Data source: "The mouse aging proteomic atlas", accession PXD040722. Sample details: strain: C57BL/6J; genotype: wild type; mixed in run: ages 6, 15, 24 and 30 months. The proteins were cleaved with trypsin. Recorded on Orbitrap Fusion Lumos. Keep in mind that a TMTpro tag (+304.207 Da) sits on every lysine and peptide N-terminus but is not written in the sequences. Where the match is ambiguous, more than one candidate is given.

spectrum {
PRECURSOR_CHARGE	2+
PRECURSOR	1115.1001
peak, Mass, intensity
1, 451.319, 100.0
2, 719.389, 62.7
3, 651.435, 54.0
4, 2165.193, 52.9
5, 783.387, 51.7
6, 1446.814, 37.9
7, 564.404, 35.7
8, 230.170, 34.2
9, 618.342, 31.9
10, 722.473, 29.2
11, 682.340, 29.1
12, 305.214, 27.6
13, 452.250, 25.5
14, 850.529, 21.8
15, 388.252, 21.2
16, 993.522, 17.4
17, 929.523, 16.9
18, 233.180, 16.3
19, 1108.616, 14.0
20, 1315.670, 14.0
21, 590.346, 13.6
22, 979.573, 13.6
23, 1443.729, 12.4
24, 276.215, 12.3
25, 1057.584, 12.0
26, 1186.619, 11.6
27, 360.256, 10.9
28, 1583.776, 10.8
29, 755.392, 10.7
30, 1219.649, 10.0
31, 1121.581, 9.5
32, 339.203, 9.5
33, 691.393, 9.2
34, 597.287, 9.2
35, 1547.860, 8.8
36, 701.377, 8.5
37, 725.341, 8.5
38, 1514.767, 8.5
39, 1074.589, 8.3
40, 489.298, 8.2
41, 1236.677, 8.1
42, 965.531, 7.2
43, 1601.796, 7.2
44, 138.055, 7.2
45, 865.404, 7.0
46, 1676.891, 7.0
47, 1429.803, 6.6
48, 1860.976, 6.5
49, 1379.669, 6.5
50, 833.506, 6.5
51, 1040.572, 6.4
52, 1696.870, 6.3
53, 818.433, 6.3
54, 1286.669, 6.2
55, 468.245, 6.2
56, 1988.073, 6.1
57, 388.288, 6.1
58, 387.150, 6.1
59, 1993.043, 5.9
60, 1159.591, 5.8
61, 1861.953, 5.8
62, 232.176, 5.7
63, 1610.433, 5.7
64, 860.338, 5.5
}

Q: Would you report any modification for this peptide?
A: Yes. The peptide carries the following: oxidation on M1.

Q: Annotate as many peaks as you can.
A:
mz,ion
451.319,y1+
564.404,y2+
651.435,y3+
722.473,y4+
850.529,y5+
979.573,y6+
1108.616,y7+
1236.677,y8+
1446.814,y10+
1547.860,y11+
1676.891,y12+
452.250,b1+
682.340,b3+
783.387,b4+
993.522,b6+
1121.581,b7+
1379.669,b9+
833.506,y5-NH3+
1219.649,y8-NH3+
489.298,b2-CH4SO+
618.342,b3-CH4SO+
719.389,b4-CH4SO+
929.523,b6-CH4SO+
1057.584,b7-CH4SO+
1315.670,b9-CH4SO+
1443.729,b10-CH4SO+
1514.767,b11-CH4SO+
1601.796,b12-CH4SO+
755.392,a4+
965.531,a6+
339.203,int. PIQ
387.150,int. QEE
468.245,int. PIQE
597.287,int. PIQEE
305.214,tag ion

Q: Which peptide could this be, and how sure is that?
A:
1. M(ox)TETPIQEEQASIK	0.99

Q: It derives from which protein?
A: Ran-binding protein 10 (Ranbp10, Q6VN19), residues 280 to 293.

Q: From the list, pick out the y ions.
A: y1, y2, y3, y4, y5, y6, y7, y8, y10, y11 and y12.

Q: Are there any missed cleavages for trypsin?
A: No missed cleavages.

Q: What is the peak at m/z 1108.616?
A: m/z 1108.616 is assigned as y7+, that is, the last 7 residues (EEQASIK), charge 1+.